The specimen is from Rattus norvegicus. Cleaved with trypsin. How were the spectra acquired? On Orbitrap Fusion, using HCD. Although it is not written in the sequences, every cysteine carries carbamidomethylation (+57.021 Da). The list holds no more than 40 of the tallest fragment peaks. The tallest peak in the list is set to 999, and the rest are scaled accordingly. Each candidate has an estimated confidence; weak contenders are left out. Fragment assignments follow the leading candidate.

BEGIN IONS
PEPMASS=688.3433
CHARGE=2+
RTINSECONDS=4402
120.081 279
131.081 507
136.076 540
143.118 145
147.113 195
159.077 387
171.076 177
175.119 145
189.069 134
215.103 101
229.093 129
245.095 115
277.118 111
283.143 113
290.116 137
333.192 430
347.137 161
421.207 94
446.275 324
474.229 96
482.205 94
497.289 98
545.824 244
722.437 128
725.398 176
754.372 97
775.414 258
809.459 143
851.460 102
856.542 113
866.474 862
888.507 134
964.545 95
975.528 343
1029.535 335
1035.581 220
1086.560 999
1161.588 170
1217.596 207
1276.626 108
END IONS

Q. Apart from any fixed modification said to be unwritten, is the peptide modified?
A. No, none.

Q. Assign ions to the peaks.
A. y1 = 175.119, b2 = 215.103, y6 = 775.414, y7 = 888.507, y8 = 975.528, y9-18 = 1086.560, y10 = 1161.588, y11 = 1276.626

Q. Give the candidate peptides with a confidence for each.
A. VDGESLCDLLVR, 90%

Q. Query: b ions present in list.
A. b2.

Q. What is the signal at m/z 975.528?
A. The peak at m/z 975.528 comes from y8, that is, the last 8 residues (SLCDLLVR), charge 1+.

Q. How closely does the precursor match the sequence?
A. Calculated m/z 688.3479 implies an error of -6.7 ppm.